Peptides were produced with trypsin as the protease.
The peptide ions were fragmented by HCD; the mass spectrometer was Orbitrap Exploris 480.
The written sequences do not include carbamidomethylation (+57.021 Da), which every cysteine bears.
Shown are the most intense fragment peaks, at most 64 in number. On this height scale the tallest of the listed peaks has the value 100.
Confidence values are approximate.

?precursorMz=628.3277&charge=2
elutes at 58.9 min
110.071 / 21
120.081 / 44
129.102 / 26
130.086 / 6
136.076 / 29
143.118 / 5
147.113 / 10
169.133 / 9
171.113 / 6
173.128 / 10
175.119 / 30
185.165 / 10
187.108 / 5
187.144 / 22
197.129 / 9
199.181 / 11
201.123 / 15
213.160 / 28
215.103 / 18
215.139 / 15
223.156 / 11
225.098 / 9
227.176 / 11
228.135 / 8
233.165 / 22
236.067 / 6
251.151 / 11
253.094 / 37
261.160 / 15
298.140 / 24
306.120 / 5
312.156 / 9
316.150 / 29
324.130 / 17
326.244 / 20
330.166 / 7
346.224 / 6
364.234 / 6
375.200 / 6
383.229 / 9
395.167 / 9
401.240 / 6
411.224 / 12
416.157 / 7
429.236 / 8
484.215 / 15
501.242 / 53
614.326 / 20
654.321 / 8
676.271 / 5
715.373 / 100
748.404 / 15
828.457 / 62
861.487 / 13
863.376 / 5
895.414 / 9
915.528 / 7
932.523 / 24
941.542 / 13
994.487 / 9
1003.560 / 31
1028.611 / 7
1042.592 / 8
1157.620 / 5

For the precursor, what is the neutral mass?
(m/z − 1.00728) × 2 = 1254.641 Da.

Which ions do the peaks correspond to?
110.07 = immonium H; 175.12 = y(1); 225.10 = a(2); 253.09 = b(2); 306.12 = b(3)-H2O; 312.16 = internal-SLE-H2O; 324.13 = b(3); 330.17 = internal-SLE; 395.17 = b(4); 748.40 = y(6); 861.49 = y(7); 932.52 = y(8); 1003.56 = y(9)

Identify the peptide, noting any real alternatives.
DHAAISLELMR (almost certain, 99%)
Apparently also in the isolation window: VDTLITIPNDR (2+), giving 215.10 = b(2); 316.15 = b(3); 429.24 = b(4); 501.24 = y(4); 614.33 = y(5); 715.37 = y(6); 828.46 = y(7); 941.54 = y(8); 1042.59 = y(9); 1157.62 = y(10)